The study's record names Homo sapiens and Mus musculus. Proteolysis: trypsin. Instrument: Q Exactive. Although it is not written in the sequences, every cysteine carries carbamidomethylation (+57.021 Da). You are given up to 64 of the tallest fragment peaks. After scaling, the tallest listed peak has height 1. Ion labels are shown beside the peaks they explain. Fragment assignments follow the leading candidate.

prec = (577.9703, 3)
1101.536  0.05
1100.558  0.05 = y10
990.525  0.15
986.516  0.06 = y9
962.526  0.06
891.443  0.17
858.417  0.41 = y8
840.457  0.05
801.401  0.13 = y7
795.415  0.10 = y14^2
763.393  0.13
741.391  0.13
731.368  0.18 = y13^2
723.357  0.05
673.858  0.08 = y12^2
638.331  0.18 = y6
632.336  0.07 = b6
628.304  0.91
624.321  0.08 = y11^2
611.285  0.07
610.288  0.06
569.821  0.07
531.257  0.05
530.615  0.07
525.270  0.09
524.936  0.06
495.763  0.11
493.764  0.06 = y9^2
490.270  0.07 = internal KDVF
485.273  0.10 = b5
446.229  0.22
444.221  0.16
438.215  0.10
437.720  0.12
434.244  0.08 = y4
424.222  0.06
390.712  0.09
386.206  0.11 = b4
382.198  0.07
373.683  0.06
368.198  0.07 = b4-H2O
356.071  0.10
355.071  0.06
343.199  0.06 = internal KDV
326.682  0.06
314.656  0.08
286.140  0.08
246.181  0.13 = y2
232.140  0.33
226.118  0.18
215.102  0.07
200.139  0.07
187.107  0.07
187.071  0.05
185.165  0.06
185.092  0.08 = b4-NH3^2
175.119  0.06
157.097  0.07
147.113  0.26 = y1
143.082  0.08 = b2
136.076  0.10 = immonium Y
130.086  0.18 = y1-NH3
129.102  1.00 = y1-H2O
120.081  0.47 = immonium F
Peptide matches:
  AAKDVFNKGYGFGMVK (very strong)
Calculated mass: 1730.8814 Da; Matched intensity: 48%; Bond coverage: 12 of 15; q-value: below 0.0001; Observed mass: 1730.889 Da